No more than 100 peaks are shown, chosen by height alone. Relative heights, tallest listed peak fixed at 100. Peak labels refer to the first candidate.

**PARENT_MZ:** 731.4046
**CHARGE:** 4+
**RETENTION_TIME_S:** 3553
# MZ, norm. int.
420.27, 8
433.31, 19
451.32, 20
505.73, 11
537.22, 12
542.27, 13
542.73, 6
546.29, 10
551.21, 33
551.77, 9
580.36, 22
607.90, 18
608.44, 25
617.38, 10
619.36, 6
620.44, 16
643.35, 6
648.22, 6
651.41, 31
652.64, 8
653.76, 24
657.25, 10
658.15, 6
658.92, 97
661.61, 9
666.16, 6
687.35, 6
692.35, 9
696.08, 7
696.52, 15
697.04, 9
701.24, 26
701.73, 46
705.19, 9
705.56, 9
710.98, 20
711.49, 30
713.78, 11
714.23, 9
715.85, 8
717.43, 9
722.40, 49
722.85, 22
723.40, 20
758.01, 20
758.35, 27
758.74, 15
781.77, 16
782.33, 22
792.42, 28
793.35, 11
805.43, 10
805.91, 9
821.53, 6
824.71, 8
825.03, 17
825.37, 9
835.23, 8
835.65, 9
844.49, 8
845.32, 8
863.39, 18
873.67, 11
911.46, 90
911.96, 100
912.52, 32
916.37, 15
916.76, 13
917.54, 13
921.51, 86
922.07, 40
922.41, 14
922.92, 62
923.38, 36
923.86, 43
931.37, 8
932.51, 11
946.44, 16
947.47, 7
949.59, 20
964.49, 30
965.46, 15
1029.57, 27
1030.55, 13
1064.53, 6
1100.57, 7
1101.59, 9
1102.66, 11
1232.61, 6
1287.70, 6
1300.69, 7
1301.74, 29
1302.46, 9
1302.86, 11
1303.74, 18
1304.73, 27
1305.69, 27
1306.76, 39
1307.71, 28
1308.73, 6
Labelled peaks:
911.96 y11^2
658.92 b13^3
722.40 y4
701.73 b14^3
551.21 b8^2
651.41 y3
964.49 b7
792.42 b5
580.36 y2
451.32 y1
949.59 y6
433.31 y1-H2O
863.39 b6 or y10^2
946.44 b7-H2O
965.46 b7 M+1
793.35 b5 M+1
932.51 y6-NH3
713.78 b11^2
657.25 b10^2
805.43 y9^2
1101.59 b8
420.27 b1
947.47 b7-H2O M+1
1064.53 y7
821.53 y5
Best hit: [TMTpro]-DTGVDATHPDLK[TMTpro]DQVAAEK[TMTpro] (prob. 99%)
Elemental formula: C108[13C]21H211N27[15N]6O42
Theoretical neutral mass: 2921.5916 Da
Precursor mass error: -0.8 ppm
Matched intensity: 32%
Bonds covered: 13 of 18
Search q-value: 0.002
Source protein: Peptidase S8/S53 domain-containing protein (KY5_3092, A0A291Q8I4)
Neutral mass: 2921.589 Da
Termini: one end was not made by the enzyme

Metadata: Species: Streptomyces formicae. Sample conditions: material: whole-cell biomass; medium: SFM agar; time: 5 days growth. Proteolysis: trypsin. Instrument: Orbitrap Eclipse; fragmentation: CID. MS2 resolution: low (0.5 m/z tolerance).